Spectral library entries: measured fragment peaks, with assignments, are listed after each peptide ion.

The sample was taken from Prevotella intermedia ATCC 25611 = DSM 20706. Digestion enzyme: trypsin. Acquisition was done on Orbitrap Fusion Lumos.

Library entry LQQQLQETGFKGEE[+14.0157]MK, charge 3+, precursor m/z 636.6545
mz 129.065; intensity 6
mz 129.102; intensity 19; annotation y1-18
mz 130.086; intensity 9; annotation y1-17
mz 131.117; intensity 58
mz 136.075; intensity 9
mz 146.092; intensity 7
mz 147.112; intensity 20; annotation y1
mz 181.133; intensity 9
mz 197.128; intensity 8
mz 208.096; intensity 10
mz 214.155; intensity 11; annotation a2
mz 225.123; intensity 33; annotation b2-17
mz 239.113; intensity 9
mz 240.098; intensity 28; annotation int. QE-18
mz 242.150; intensity 79; annotation b2
mz 257.124; intensity 27; annotation int. QQ
mz 258.108; intensity 7; annotation int. QE
mz 278.153; intensity 13; annotation y2
mz 325.187; intensity 7
mz 351.129; intensity 7
mz 352.198; intensity 6; annotation b3-18
mz 353.182; intensity 20; annotation b3-17
mz 368.156; intensity 24
mz 370.208; intensity 23; annotation b3
mz 403.200; intensity 6; annotation y3-18
mz 421.211; intensity 9; annotation y3
mz 480.256; intensity 6; annotation b4-18
mz 481.241; intensity 14; annotation b4-17
mz 498.267; intensity 9; annotation b4
mz 520.758; intensity 13; annotation y9^2+
mz 550.269; intensity 10
mz 550.606; intensity 14
mz 576.272; intensity 7; annotation y10-18^2+
mz 585.278; intensity 13; annotation y10^2+
mz 587.616; intensity 8
mz 589.264; intensity 7; annotation y5-18
mz 592.957; intensity 33
mz 607.275; intensity 35; annotation y5
mz 624.976; intensity 6
mz 631.303; intensity 6
mz 640.302; intensity 10; annotation y11-18^2+
mz 640.798; intensity 31; annotation y11-17^2+
mz 649.308; intensity 27; annotation y11^2+
mz 705.849; intensity 34; annotation y12^2+
mz 735.370; intensity 18; annotation y6
mz 752.361; intensity 7
mz 760.872; intensity 17; annotation y13-18^2+
mz 761.368; intensity 40; annotation y13-17^2+
mz 769.878; intensity 20; annotation y13^2+
mz 816.391; intensity 20
mz 816.888; intensity 23
mz 824.902; intensity 53; annotation y14-18^2+
mz 825.399; intensity 100; annotation y14-17^2+
mz 833.908; intensity 29; annotation y14^2+
mz 880.913; intensity 14
mz 882.434; intensity 11; annotation y7
mz 889.425; intensity 26; annotation y15-17^2+
mz 939.459; intensity 30; annotation y8
mz 1040.506; intensity 35; annotation y9
mz 1151.530; intensity 8; annotation y10-18
mz 1169.548; intensity 40; annotation y10
mz 1280.583; intensity 12; annotation y11-17
mz 1297.606; intensity 19; annotation y11
mz 1410.687; intensity 18; annotation y12
ID confidence: fairly confident, 90%

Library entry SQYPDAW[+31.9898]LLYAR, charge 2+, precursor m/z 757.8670
mz 94.466; intensity 1
mz 98.113; intensity 1
mz 103.740; intensity 1
mz 104.425; intensity 1
mz 105.065; intensity 15
mz 105.819; intensity 1
mz 110.664; intensity 1
mz 116.546; intensity 1
mz 126.912; intensity 1
mz 132.600; intensity 2
mz 136.075; intensity 11; annotation immonium Y
mz 151.056; intensity 2
mz 175.119; intensity 7; annotation y1
mz 178.248; intensity 7
mz 181.061; intensity 13
mz 188.103; intensity 4; annotation a2
mz 199.071; intensity 9; annotation b2-17
mz 213.087; intensity 7; annotation int. PD
mz 216.098; intensity 100; annotation b2
mz 217.113; intensity 3
mz 218.101; intensity 2
mz 246.156; intensity 4; annotation y2
mz 282.044; intensity 2
mz 284.124; intensity 8; annotation int. PDA
mz 351.205; intensity 2
mz 362.133; intensity 3; annotation b3-17
mz 369.173; intensity 2
mz 379.161; intensity 9; annotation b3
mz 409.219; intensity 9; annotation y3
mz 413.388; intensity 2
mz 440.251; intensity 2
mz 453.967; intensity 2
mz 502.193; intensity 7; annotation int. PDAW[+31.9898]
mz 522.303; intensity 8; annotation y4
mz 559.499; intensity 3
mz 568.789; intensity 6; annotation y9^2+
mz 615.277; intensity 6; annotation int. PDAW[+31.9898]L
mz 635.388; intensity 20; annotation y5
mz 641.314; intensity 3; annotation y10-18^2+
mz 650.825; intensity 4
mz 835.446; intensity 3
mz 853.457; intensity 6; annotation y6
mz 854.848; intensity 2
mz 875.775; intensity 3
mz 897.497; intensity 3
mz 906.484; intensity 4
mz 907.730; intensity 2
mz 924.493; intensity 23; annotation y7
mz 1039.522; intensity 8; annotation y8
mz 1040.519; intensity 9; annotation y8 13C
mz 1061.848; intensity 2
mz 1118.567; intensity 5; annotation y9-18
mz 1120.551; intensity 5
mz 1136.571; intensity 93; annotation y9
mz 1281.621; intensity 3; annotation y10-18
mz 1283.611; intensity 3
mz 1299.632; intensity 23; annotation y10
ID confidence: fairly confident, 90%

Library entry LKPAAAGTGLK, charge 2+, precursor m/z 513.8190
mz 84.080; intensity 4; annotation immonium K-17
mz 86.096; intensity 7; annotation immonium L/I
mz 110.071; intensity 2
mz 120.080; intensity 2
mz 129.102; intensity 100; annotation y1-18
mz 130.086; intensity 1; annotation y1-17
mz 136.076; intensity 2
mz 141.102; intensity 4; annotation int. PA-28
mz 147.113; intensity 4; annotation y1
mz 169.097; intensity 5; annotation int. PA
mz 175.119; intensity 2
mz 197.164; intensity 3
mz 221.128; intensity 22
mz 225.160; intensity 2; annotation b2-17
mz 233.164; intensity 1
mz 240.134; intensity 3; annotation int. PAA
mz 242.186; intensity 13; annotation b2
mz 249.123; intensity 7
mz 254.150; intensity 1
mz 311.171; intensity 2; annotation int. PAAA
mz 317.218; intensity 1; annotation y3
mz 322.187; intensity 2
mz 379.711; intensity 1
mz 390.201; intensity 2
mz 393.229; intensity 41; annotation y9^2+
mz 418.267; intensity 1; annotation y4
mz 422.243; intensity 1
mz 451.230; intensity 2
mz 457.277; intensity 6; annotation y10^2+
mz 463.736; intensity 2
mz 475.287; intensity 4; annotation y5
mz 489.279; intensity 1
mz 505.744; intensity 1
mz 508.251; intensity 2
mz 526.261; intensity 1
mz 537.268; intensity 2
mz 546.324; intensity 5; annotation y6
mz 548.282; intensity 3
mz 590.326; intensity 1
mz 602.315; intensity 2
mz 611.350; intensity 2
mz 617.361; intensity 12; annotation y7
mz 621.334; intensity 3
mz 639.346; intensity 2
mz 657.357; intensity 1
mz 661.360; intensity 1
mz 666.312; intensity 6
mz 688.398; intensity 10; annotation y8
mz 705.331; intensity 1
mz 715.396; intensity 6
mz 758.415; intensity 2
mz 767.440; intensity 2; annotation b9
mz 779.395; intensity 13
mz 785.450; intensity 95; annotation y9
ID confidence: confident, 99%